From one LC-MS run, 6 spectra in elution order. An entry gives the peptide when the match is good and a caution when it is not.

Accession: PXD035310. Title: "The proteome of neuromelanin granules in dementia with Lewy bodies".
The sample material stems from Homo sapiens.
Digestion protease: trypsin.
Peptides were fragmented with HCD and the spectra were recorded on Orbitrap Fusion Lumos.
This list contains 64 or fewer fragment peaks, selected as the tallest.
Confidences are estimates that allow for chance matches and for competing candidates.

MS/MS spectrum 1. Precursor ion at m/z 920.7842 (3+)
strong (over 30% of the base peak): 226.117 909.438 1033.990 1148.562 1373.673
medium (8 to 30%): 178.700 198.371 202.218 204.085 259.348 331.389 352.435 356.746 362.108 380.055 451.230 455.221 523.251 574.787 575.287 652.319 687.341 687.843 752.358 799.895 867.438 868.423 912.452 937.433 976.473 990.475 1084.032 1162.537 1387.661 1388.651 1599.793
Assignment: (+57.02)-GAPEPAQTQPQPQPQPAAPEGPEQPR
Reliability: less likely
Also possible: GAPE(+57.02)PAQTQPQPQPQPAAPEGPEQPR, less likely
Positional isomers that this scan does not fully resolve.
Matched peaks (top candidate): y8+ = 909.438 | y8++ = 455.221 | y11+ = 1148.562 | y11++ = 574.787 | y13+ = 1373.673 | y13++ = 687.341 | y15++ = 799.895 | y17++ = 912.452 | y18++ = 976.473 | b9+ = 937.433 | b11+ = 1162.537 | b13+ = 1387.661 | int. QP = 226.117 | int. QPQP = 451.230 | int. PEPAQ = 523.251 | y13++ 13C = 687.843

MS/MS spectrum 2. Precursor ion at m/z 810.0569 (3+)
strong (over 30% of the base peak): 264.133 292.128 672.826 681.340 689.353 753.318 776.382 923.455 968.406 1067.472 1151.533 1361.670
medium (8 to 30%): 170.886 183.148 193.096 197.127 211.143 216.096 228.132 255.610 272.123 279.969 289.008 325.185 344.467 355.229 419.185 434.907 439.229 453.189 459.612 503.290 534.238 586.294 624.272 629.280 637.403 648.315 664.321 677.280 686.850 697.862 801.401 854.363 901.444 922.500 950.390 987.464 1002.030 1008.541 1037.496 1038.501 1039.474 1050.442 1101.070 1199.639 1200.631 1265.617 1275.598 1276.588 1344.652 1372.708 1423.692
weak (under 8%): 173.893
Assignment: (+57.02)-YAFGQETNVPLNNFSADQVTR
Reliability: more likely than not
Matched peaks: y4+ = 503.290 | y6+ = 689.353 | y7+ = 776.382 | y8+ = 923.455 | y9+ = 1037.496 | y10+ = 1151.533 | y12+ = 1361.670 | y12++ = 681.340 | b2+ = 292.128 | b5+ = 624.272 | b6+ = 753.318 | b7+ = 854.363 | b8+ = 968.406 | b9+ = 1067.472 | y12-NH3+ = 1344.652 | y12-NH3++ = 672.826 | b8-H2O+ = 950.390 | b9-NH3+ = 1050.442 | a1+ = 193.096 | a2+ = 264.133 | a9+ = 1039.474 | int. PL-CO = 183.148 | int. VP = 197.127 | int. PL = 211.143 | int. TN = 216.096 | int. LN = 228.132 | int. PLN = 325.185 | int. PLNN = 439.229 | int. PLNNF = 586.294 | y9+ 13C = 1038.501

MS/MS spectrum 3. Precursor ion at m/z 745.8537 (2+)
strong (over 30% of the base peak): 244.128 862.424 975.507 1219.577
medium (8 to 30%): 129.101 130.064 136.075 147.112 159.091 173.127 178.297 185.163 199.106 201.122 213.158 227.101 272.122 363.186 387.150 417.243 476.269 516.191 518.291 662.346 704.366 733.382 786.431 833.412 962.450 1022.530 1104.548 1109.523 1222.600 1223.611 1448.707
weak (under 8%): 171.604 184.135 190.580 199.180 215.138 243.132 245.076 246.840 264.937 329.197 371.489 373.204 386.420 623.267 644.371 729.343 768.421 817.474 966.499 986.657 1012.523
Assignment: (+57.02)-DVDEIEAWISEK
Reliability: more likely than not
Also possible: D(+57.02)VDEIEAWISEK, less likely
Positional isomers that this scan does not fully resolve.
Matched peaks (top candidate): y1+ = 147.112 | y3+ = 363.186 | y4+ = 476.269 | y5+ = 662.346 | y6+ = 733.382 | y7+ = 862.424 | y8+ = 975.507 | y9+ = 1104.548 | y10+ = 1219.577 | b2+ = 272.122 | b3+ = 387.150 | b4+ = 516.191 | y1-H2O+ = 129.101 | a2+ = 244.128 | int. IS-CO = 173.127 | int. IS = 201.122 | int. EI-CO = 215.138 | int. EI = 243.132 | int. DE = 245.076 | imm W = 159.091

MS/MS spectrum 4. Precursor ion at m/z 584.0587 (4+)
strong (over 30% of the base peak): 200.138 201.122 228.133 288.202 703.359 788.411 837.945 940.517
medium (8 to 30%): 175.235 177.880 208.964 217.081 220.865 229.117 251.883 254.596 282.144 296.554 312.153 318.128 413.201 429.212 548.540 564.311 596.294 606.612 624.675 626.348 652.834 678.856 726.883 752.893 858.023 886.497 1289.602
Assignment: DITDTLVAVTISEGAHH(+57.02)LDLR
Reliability: less likely
Also possible: DITDTLVAVTISEGAH(+57.02)HLDLR, less likely
Positional isomers that this scan does not fully resolve.
Matched peaks (top candidate): y2+ = 288.202 | y10++ = 596.294 | y11++ = 652.834 | y12++ = 703.359 | y13++ = 752.893 | y14++ = 788.411 | y15++ = 837.945 | b2+ = 229.117 | b3-H2O+ = 312.153 | a2+ = 201.122 | int. TD = 217.081 | int. TDT = 318.128

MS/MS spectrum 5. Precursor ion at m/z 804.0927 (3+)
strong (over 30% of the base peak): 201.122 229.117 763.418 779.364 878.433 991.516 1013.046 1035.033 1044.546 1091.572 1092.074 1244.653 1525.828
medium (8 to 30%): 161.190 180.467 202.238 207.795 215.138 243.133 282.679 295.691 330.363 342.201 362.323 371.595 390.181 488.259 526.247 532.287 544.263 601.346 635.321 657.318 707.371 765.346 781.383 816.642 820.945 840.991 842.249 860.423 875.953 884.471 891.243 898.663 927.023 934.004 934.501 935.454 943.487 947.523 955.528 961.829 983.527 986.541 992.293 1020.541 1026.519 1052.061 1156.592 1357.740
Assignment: VELSDVQNPAISITENVLH(+57.02)FK
Reliability: more likely than not
Matched peaks: y3+ = 488.259 | y4+ = 601.346 | y7+ = 943.487 | y8+ = 1044.546 | y10+ = 1244.653 | y11+ = 1357.740 | y13+ = 1525.828 | y13++ = 763.418 | y15++ = 884.471 | y16++ = 934.004 | y17++ = 991.516 | y18++ = 1035.033 | y19++ = 1091.572 | b2+ = 229.117 | b3+ = 342.201 | b5+ = 544.263 | y15-NH3++ = 875.953 | b5-H2O+ = 526.247 | a2+ = 201.122 | int. IT = 215.138 | int. EL = 243.133 | y16++ 13C = 934.501 | y19++ 13C = 1092.074

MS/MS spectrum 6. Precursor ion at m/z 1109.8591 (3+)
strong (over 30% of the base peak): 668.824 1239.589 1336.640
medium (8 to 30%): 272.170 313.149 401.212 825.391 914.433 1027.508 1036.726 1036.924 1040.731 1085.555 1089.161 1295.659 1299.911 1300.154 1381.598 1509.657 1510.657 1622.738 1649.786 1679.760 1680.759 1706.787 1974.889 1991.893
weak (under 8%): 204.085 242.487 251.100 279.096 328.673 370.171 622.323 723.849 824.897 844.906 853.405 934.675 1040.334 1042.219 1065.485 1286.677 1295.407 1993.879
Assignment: DYLGDFIEH(+57.02)YAQLGPSQPPDLAQAQDEPR
Reliability: less likely
Also possible: DYLGD(+57.02)FIEHYAQLGPSQPPDLAQAQDEPR, less likely; DYLGDFIE(+57.02)HYAQLGPSQPPDLAQAQDEPR, less likely
Positional isomers that this scan does not fully resolve.
Matched peaks (top candidate): y2+ = 272.170 | y3+ = 401.212 | y8+ = 914.433 | y9+ = 1027.508 | y11+ = 1239.589 | y12+ = 1336.640 | y12++ = 668.824 | y15++ = 824.897 | y16++ = 853.405 | b2+ = 279.096 | b11+ = 1381.598 | b12+ = 1509.657 | b13+ = 1622.738 | b14+ = 1679.760 | b17+ = 1991.893 | y13-H2O++ = 723.849 | b17-NH3+ = 1974.889 | a2+ = 251.100 | int. PSQ = 313.149 | int. GPSQ = 370.171 | b12+ 13C = 1510.657 | b14+ 13C = 1680.759